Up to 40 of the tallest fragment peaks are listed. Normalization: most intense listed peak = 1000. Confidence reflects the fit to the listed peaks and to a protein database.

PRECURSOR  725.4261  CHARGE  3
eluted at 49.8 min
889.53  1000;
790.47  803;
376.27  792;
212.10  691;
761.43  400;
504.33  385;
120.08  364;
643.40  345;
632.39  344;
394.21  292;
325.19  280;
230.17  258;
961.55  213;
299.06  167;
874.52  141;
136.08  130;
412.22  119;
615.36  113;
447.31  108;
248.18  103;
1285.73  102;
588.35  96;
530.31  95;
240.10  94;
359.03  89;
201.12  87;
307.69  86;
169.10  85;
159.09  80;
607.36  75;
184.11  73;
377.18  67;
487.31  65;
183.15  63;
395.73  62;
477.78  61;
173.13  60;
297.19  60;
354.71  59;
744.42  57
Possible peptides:
* [TMT6plex]-QATLFVPNLSLEQQK[TMT6plex] [very strong, 99%]
Modifications: a TMT 6/10/11-plex tag on the N-terminus and a TMT 6/10/11-plex tag on K15
Molecular formula: C93[13C]8H166N22[15N]2O28
Mass error: +2.4 ppm
Cleavages seen: 10 of 14
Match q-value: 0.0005
Observed mass: 2173.256 Da
Order taken from the database: Q1-T3, P7-L9
Annotation: 376.27 y1+, 504.33 y2+, 632.39 y3+, 761.43 y4+, 874.52 y5+, 961.55 y6+, 1285.73 y9+, 530.31 b3+, 643.40 b4+, 790.47 b5+, 889.53 b6+, 487.31 y2-NH3+, 615.36 y3-NH3+, 173.13 internal-LS-CO, 184.11 internal-PN-CO, 201.12 internal-LS, 212.10 internal-PN, 325.19 internal-PNL, 412.22 internal-PNLS, 120.08 immonium F, 230.17 intact tag

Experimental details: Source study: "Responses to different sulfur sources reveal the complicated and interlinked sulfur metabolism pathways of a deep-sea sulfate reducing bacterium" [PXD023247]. Species sampled: Oceanidesulfovibrio marinus. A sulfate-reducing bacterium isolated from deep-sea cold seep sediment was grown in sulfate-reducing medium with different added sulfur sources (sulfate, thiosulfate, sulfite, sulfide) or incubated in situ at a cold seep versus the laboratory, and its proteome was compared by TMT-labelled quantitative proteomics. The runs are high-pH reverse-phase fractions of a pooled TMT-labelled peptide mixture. Conditions of this sample: run type: fraction series; strain: CS1; material: cells. Proteins were cut into peptides with trypsin. Tandem mass spectra were obtained on Q Exactive Plus by means of HCD fragmentation.